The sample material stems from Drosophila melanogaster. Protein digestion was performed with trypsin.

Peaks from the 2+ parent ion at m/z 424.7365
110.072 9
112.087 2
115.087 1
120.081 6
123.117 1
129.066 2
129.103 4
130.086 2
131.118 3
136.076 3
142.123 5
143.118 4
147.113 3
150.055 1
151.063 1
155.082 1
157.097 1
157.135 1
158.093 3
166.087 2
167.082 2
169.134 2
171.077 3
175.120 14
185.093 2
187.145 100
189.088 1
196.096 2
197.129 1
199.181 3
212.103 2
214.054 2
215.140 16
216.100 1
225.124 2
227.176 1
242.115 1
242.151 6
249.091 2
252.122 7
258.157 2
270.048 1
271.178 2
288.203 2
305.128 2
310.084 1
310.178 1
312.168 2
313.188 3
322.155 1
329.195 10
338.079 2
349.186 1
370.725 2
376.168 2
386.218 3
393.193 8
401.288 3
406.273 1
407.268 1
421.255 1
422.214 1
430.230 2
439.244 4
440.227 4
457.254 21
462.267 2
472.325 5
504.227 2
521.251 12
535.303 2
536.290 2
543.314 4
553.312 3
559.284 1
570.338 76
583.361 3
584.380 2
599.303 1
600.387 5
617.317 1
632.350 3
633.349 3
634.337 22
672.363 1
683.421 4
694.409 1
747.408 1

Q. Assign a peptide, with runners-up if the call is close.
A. TILQAM[Oxidation]R - very high, 99%

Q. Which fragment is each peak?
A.
a2: 187.145
y5-CH4SO: 570.338
y5: 634.337
y4-CH4SO: 457.254
b2: 215.140
y1: 175.120
y4: 521.251
y3-CH4SO: 329.195
y3: 393.193
y6-CH4SO: 683.421
y1-NH3: 158.093
internal LQA: 313.188
y4-NH3: 504.227
y3-NH3: 376.168
immonium R-NH3: 112.087
y2-CH4SO: 258.157
y2-NH3: 305.128
b2-H2O: 197.129
y2: 322.155

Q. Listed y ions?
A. y1, y2, y3, y4 and y5.

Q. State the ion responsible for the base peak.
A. It is a2 at m/z 187.145: the first 2 residues (TI), charge 1+, minus CO.

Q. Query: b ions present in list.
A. b2.